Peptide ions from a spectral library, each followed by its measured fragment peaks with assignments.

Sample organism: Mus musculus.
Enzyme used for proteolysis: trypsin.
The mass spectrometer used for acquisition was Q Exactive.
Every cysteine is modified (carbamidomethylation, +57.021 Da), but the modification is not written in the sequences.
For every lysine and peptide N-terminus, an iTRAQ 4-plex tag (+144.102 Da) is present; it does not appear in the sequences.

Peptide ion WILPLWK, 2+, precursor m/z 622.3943
101.071:0.04
110.071:0.14
120.081:0.33
136.075:0.13
145.108:0.31 whole tag
145.114:0.05
158.092:0.05
159.092:0.20 imm. W
164.921:0.04
175.119:0.23
183.149:0.08 internal LP-CO
197.129:0.04
199.181:0.04
207.113:0.08
211.144:0.11 internal LP
228.052:0.06
235.108:0.07
258.193:0.08
291.215:0.69 y_1
292.177:0.04
295.151:0.04
300.171:0.04 internal LW
303.194:0.04 a_1
312.179:0.05
322.141:0.05
325.186:0.04
327.120:0.07
331.189:0.56 b_1
343.609:0.04
361.185:0.05
371.277:0.20
379.210:0.04
380.679:0.04
397.225:0.04 internal PLW
404.299:0.10
416.275:0.05 a_2
444.272:0.35 b_2
468.332:0.06
470.825:0.04
476.210:0.24
477.294:0.64 y_2
491.491:0.05
503.128:0.04
529.363:0.05 a_3
543.327:0.05
553.422:0.05
557.359:0.17 b_3
581.414:0.43
585.289:0.12
589.294:0.25
590.378:0.13 y_3
631.393:0.06
687.364:0.05
687.432:1.00 y_4
688.363:0.12
694.499:0.14
699.375:0.05
717.456:0.04
800.516:0.23 y_5
913.593:0.07 y_6
914.609:0.05
927.551:0.04
1098.572:0.07
1099.681:0.12
Match probability: 0.99

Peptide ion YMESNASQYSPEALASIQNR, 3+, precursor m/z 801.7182
101.071:0.10 imm. Q
136.076:0.71 imm. Y
145.109:0.17 whole tag
158.092:0.09 y_1-NH3
175.119:0.23 y_1
185.092:0.07 internal SP
199.108:0.23 internal PE-CO
216.098:0.11 internal SQ
223.108:0.05 internal YS-CO
227.103:0.46 internal PE
247.107:0.05
251.102:0.06 internal YS
254.150:0.05
272.135:0.09 y_2-NH3
280.178:0.05 a_1
289.162:0.09 y_2
291.215:0.18
298.140:0.44 internal PEA
308.173:0.24 b_1
314.134:0.10 internal SPE
366.139:0.06
376.164:0.06
382.183:0.05
383.166:0.06
383.229:0.07
385.172:0.09 internal SPEA
400.193:0.09 y_3-NH3
411.223:0.09 a_2
417.220:0.15 y_3
420.688:0.12
439.213:0.18 b_2
446.685:0.06
455.199:0.10
530.305:0.14 y_4
540.261:0.07 a_3
551.283:0.06
568.256:0.52 b_3
609.765:0.06
617.337:0.43 y_5
637.278:0.19 b_4-H2O
655.288:0.25 b_4
688.374:0.69 y_6
721.309:0.05
741.335:0.09 a_5
751.321:0.19 b_5-H2O
769.332:0.75 b_5
776.369:0.06
784.437:0.06 y_7-NH3
812.374:0.06 a_6
840.369:0.63 b_6
872.495:0.50 y_8
892.365:0.06
909.390:0.31 b_7-H2O
927.401:0.25 b_7
944.426:0.11
983.527:0.05 y_9-H2O
1001.537:0.24 y_9
1037.448:0.19 b_8-H2O
1055.459:0.20 b_8
1080.578:0.05 y_10-H2O
1081.573:0.07 y_10-NH3
1098.590:1.00 y_10
1185.622:0.26 y_11
1348.686:0.09 y_12
Match probability: 0.99

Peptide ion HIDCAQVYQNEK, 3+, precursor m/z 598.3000
101.071:0.21 imm. Q
110.071:0.07 imm. H
133.043:0.12 imm. C(cam)
136.076:1.00 imm. Y
145.109:0.30 whole tag
175.119:0.21
179.064:0.10
181.097:0.15
183.113:0.07
228.182:0.12
235.144:0.08
246.112:0.26
255.145:0.06
255.643:0.15 b_3^2+
272.172:0.80
274.152:0.07
282.168:0.30 b_1
290.155:0.28
291.215:0.92 y_1
292.129:0.14 internal YQ
301.154:0.07
321.661:0.29
322.678:0.10 y_4-H2O^2+
325.672:0.37
335.658:0.58 b_4^2+
371.177:0.18 b_5^2+
377.153:0.06
379.690:0.22
395.252:0.28 b_2
402.247:0.34 y_2-H2O
415.168:0.06
419.275:0.06
420.256:0.39 y_2
435.206:0.14 b_6^2+
500.248:0.07
510.279:0.77 b_3
517.275:0.19 y_3-NH3
534.301:0.79 y_3
575.278:0.06
576.280:0.07
579.301:0.42
619.392:0.08
628.307:0.06
642.314:0.11 y_9^2+
644.350:0.18 y_4-H2O
645.334:0.62 y_4-NH3
650.339:0.22
662.360:0.28 y_4
670.310:0.55 b_4
673.328:0.07
689.304:0.12
713.353:0.09 a_5
741.347:0.61 b_5
758.375:0.24
790.385:0.12
808.396:0.08 y_5-NH3
820.341:0.08
825.423:0.55 y_5
841.411:0.13 a_6
869.406:0.95 b_6
921.525:0.07
924.491:0.15 y_6
968.475:0.14 b_7
1050.574:0.11
Match probability: 0.99

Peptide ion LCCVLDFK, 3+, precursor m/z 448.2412
110.071:0.14
120.081:0.58 imm. F
130.065:0.09
133.043:0.14 imm. C(cam)
136.076:0.16
145.109:0.28 whole tag
149.045:0.09
158.092:0.05
159.092:0.15
169.133:0.06
171.113:0.07
171.121:0.22
175.119:0.26
189.087:0.06
198.622:0.06
202.130:0.09
227.059:0.05
228.183:0.06
230.198:0.07 a_1
234.153:0.10
235.108:0.09
246.193:0.06
258.193:0.16 b_1
275.220:0.05
279.662:0.07
290.212:0.05
291.215:0.92 y_1
292.178:0.05
301.198:0.05
321.204:0.11
327.214:0.06
342.018:0.07
343.015:0.09
344.015:0.22
349.199:0.22
360.029:0.06
361.025:0.11
362.026:0.21
373.219:0.05
386.252:0.05
388.266:0.15
396.236:0.15
404.298:0.06
418.223:0.29 b_2
420.272:0.07 y_2-H2O
422.256:0.09
430.186:0.17
435.250:0.41
437.283:0.05
438.283:1.00 y_2
486.279:0.07
487.246:0.63
509.287:0.17
513.315:0.05
530.293:0.06
535.297:0.06 y_3-H2O
550.259:0.27 a_3
553.310:0.37 y_3
578.254:0.47 b_3
586.315:0.15
649.327:0.10 a_4
666.396:0.09 y_4
677.325:0.12 b_4
782.383:0.08
Match probability: 0.99

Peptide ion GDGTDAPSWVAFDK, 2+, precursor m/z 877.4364
120.081:0.03 imm. F
136.076:0.05
145.108:0.18 whole tag
159.092:0.12 imm. W
174.135:0.05 a_1
175.119:0.05
202.130:0.06 b_1
228.182:0.05
245.173:0.08
246.193:0.04
273.168:0.19
274.119:0.03 internal SW
290.211:0.03
291.215:0.79 y_1
317.158:0.21 b_2
343.176:0.03
344.242:0.03
353.162:0.07 internal PSW-H2O
371.171:0.07 internal PSW
372.236:0.13
374.179:0.10 b_3
388.269:0.03
406.242:0.19 y_2
422.256:0.11
431.201:0.05
442.246:0.05
443.309:0.03
447.232:0.06 a_4
457.217:0.12 b_4-H2O
470.240:0.04 internal PSWV
471.306:0.09
475.227:0.08 b_4
492.254:0.05
536.299:0.09
541.278:0.04 internal PSWVA
546.229:0.04
549.247:0.03
553.311:0.25 y_3
572.244:0.12 b_5-H2O
589.255:0.05
590.254:1.00 b_5
600.348:0.04
624.348:0.35 y_4
633.298:0.04 a_6
643.280:0.04 b_6-H2O
649.382:0.08
657.372:0.03
661.292:0.34 b_6
714.396:0.04
723.416:0.14 y_5
748.451:0.03
758.348:0.04 b_7
827.366:0.09 b_8-H2O
845.377:0.09 b_8
909.499:0.05 y_6
996.531:0.05 y_7
1003.461:0.05 a_9
1006.499:0.05
1013.440:0.04 b_9-H2O
1031.456:0.03 b_9
1093.580:0.14 y_8
1130.534:0.04 b_10
1164.615:0.05 y_9
1609.779:0.03
Match probability: 0.99

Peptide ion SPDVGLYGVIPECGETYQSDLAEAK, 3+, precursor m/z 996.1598
101.896:0.08
102.428:0.07
106.029:0.09
108.191:0.08
108.385:0.07
110.071:0.18
120.081:0.10
123.022:0.09
136.076:0.72 imm. Y
145.109:0.33 whole tag
150.874:0.10
153.164:0.13
158.642:0.09
175.119:0.19
178.212:0.29
196.981:0.10
197.542:0.10
199.108:0.31 internal PE-CO
221.092:0.11 internal YG
221.231:0.11
225.679:0.12
227.103:0.36 internal PE
232.141:0.31 b_1
239.448:0.12
291.216:0.98 y_1
292.129:0.20 internal YQ
347.102:0.17 internal ECG
362.252:0.78 y_2
368.213:0.12
387.134:0.22 internal PEC
389.233:0.14
404.226:0.20
404.297:0.13
407.367:0.13
438.284:0.17
444.154:0.15 internal PECG
444.221:0.57 b_3
491.296:0.33 y_3
543.291:0.49 b_4
551.295:0.25
562.333:0.35 y_4
572.388:0.27
600.312:0.83 b_5
632.360:0.14
675.417:0.42 y_5
680.335:0.78
685.400:0.34 a_6
713.394:1.00 b_6
723.446:0.16
729.653:0.13
781.460:0.28
790.439:0.25 y_6
876.460:0.23 b_7
877.470:0.37 y_7
932.460:0.16
933.484:0.88 b_8
1005.536:0.23 y_8
1032.548:0.34 b_9
1070.692:0.14
1145.632:0.20 b_10
Match probability: 0.99